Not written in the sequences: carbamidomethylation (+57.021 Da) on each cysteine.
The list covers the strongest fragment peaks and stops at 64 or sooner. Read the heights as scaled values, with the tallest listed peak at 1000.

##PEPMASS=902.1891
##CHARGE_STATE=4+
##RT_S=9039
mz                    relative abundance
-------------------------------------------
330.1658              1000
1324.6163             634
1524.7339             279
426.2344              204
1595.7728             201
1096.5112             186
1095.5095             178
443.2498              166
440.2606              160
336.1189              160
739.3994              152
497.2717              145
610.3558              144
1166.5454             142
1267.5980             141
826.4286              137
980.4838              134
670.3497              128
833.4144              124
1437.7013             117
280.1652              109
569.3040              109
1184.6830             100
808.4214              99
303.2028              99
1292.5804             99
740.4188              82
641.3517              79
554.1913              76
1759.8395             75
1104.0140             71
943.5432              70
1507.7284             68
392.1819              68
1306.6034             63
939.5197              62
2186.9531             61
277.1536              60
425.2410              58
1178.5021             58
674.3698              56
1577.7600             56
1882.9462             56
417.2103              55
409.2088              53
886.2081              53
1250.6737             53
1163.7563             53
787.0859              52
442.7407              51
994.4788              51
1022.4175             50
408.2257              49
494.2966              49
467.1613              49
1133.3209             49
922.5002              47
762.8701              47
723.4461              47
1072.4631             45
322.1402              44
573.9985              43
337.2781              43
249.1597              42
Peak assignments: internal-LY-CO (249.1597), internal-LY (277.1536), y3 (303.2028), internal-YAS (322.1402), b3 (330.1658), internal-GYD (336.1189), internal-YDL (392.1819), y7^2+ (417.2103), b4-H2O (425.2410), internal-PTVQ (426.2344), y4 (440.2606), b4 (443.2498), internal-MGYD (467.1613), internal-PTVQA (497.2717), y5 (569.3040), internal-PTVQAL (610.3558), b6 (641.3517), y6 (670.3497), b7 (740.4188), y14^2+ (762.8701), y7 (833.4144), b9 (939.5197), y8 (980.4838), y9 (1095.5095), y9 M+1 (1096.5112), y20^2+ (1104.0140), y10 (1166.5454), b12-H2O (1250.6737), y11 (1267.5980), y12-H2O (1306.6034), y12 (1324.6163), y13 (1437.7013), y14 (1524.7339), y15-H2O (1577.7600), y15 (1595.7728), y32^2+ (1759.8395)
Best match: SELLPTVQALESMGYDLYASLGTADFYTEHGVK
ID confidence: 99%
Mass error: -0.3 ppm
Explained intensity: 74%
Backbone bonds with an ion: 20 of 32
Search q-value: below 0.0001
Protein's organism: Dicentrarchus labrax

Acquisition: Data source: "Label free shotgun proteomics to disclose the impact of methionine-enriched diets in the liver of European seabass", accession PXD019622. This sample is of Dicentrarchus labrax origin. Sample conditions: material: liver; time: 85 days of feeding. The digesting enzyme was trypsin. MS/MS acquired on Q Exactive.